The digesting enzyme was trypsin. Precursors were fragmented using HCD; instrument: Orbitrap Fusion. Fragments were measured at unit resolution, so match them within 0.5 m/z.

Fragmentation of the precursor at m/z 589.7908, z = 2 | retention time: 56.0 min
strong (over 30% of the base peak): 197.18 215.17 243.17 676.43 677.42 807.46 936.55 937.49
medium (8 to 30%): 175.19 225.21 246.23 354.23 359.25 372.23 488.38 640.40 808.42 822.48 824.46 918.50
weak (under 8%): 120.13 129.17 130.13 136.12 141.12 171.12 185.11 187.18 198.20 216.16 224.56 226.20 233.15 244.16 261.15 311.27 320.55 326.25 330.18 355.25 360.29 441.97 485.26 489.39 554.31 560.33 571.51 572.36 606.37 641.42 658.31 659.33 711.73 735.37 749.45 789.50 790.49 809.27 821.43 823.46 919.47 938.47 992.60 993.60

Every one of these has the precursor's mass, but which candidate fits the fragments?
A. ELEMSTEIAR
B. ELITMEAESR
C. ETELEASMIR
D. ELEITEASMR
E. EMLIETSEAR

A, namely ELEMSTEIAR. In terms of matched b and y ions, the counts are 9 for A, 4 for B, 2 for C, 6 for D and 4 for E.

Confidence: 99%
Annotation: 175.19 y1, 215.17 a2, 225.21 b2-H2O, 243.17 b2, 246.23 y2, 354.23 b3-H2O, 359.25 y3, 360.29 y3 iso1, 372.23 b3, 485.26 b4-H2O, 488.38 y4, 489.39 y4 iso1, 658.31 y6-H2O, 676.43 y6, 677.42 y6 iso1, 789.50 y7-H2O, 807.46 y7, 808.42 y7 iso1, 918.50 y8-H2O, 936.55 y8, 937.49 y8 iso1